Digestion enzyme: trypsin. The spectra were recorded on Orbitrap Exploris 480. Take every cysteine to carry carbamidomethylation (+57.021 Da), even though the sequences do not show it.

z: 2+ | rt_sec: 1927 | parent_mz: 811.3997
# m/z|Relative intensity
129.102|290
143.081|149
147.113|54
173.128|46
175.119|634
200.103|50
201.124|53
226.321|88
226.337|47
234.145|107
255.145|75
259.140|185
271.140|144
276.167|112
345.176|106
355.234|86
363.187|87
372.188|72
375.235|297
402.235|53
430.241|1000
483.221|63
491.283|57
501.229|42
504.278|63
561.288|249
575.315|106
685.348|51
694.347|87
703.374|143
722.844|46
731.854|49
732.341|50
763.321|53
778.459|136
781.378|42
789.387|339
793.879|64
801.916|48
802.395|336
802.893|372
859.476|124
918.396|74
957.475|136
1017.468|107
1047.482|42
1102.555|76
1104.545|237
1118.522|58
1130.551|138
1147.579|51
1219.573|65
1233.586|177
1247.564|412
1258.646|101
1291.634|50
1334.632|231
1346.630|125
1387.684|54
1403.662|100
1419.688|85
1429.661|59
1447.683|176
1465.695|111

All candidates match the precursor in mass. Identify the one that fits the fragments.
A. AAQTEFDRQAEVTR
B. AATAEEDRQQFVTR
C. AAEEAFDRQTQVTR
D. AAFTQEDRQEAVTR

A; AAQTEFDRQAEVTR. Matched b and y ions by option: 19 for A, 7 for B, 7 for C and 13 for D.

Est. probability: 0.99
Assigned peaks: 430.241 -> y7++, 175.119 -> y1, 1247.564 -> b11, 802.893 -> precursor-NH3++, 802.395 -> precursor-H2O++, 375.235 -> y3, 561.288 -> y9++, 1104.545 -> y9-NH3, 1334.632 -> y11-NH3, 259.140 -> y2-NH3, 1233.586 -> y10-NH3, 1447.683 -> b13, 143.081 -> b2, 271.140 -> b3, 703.374 -> y6, 957.475 -> y8-NH3, 1346.630 -> b12, 859.476 -> y7, 276.167 -> y2, 575.315 -> y5, 1419.688 -> a13, 372.188 -> b4, 1219.573 -> a11, 504.278 -> y4, 483.221 -> b5-H2O, 1429.661 -> b13-H2O, 1118.522 -> b10, 201.124 -> int VT, 763.321 -> b7, 200.103 -> int AQ, 731.854 -> y12-NH3++, 173.128 -> int VT-CO, 501.229 -> b5, 1047.482 -> b9